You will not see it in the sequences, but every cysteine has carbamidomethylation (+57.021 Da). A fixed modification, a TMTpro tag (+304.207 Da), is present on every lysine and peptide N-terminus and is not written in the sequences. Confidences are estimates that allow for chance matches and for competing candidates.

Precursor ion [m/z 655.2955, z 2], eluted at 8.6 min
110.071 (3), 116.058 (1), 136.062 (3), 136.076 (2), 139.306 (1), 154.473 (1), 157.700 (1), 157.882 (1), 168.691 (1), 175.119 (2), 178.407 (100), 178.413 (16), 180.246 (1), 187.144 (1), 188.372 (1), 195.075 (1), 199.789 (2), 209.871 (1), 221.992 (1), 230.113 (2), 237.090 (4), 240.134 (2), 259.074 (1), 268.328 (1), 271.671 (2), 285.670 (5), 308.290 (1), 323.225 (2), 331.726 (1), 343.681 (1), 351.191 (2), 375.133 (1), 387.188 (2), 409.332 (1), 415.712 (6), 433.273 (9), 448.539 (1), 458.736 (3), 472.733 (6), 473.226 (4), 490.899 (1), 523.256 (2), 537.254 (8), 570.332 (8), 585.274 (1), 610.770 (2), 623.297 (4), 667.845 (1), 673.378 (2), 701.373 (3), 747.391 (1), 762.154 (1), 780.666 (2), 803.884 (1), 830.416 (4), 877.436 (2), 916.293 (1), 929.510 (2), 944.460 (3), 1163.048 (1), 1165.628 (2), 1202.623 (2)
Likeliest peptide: QHMENEM[+15.9949]A
Posterior probability: 0.99
Alternatives: -
Modified residues: oxidation on M7; Calculated mass: 1308.5763 Da; Cleavages seen: 7 of 7; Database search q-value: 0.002; Protein match: Glycine--tRNA ligase (GARS1, P41250); Taxon: Homo sapiens; Neutral mass: 1308.576 Da; Termini: one end was not made by the enzyme
Peak annotations: 237.090 is y2, 433.273 is b1, 570.332 is b2, 701.373 is b3, 830.416 is b4, 415.712 is b4(2+), 944.460 is b5, 472.733 is b5(2+), 537.254 is b6(2+), 610.770 is b7(2+), 673.378 is a3, 623.297 is prec-64(2+), 375.133 is internal MEN, 110.071 is immonium H

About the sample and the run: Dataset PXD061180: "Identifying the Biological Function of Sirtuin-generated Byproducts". The origin of the sample is Homo sapiens. The sample: strain: HCT116; material: cell lysate; extract: soluble fraction after 48-58 °C heat gradient; multiplexed treatments: water control, O-acetyl-ADP-ribose, ADP-ribose, nicotinamide, NAD, AMP (1 mM each). Cleavage enzyme: trypsin. MS/MS on Orbitrap Fusion Lumos, fragmentation by HCD.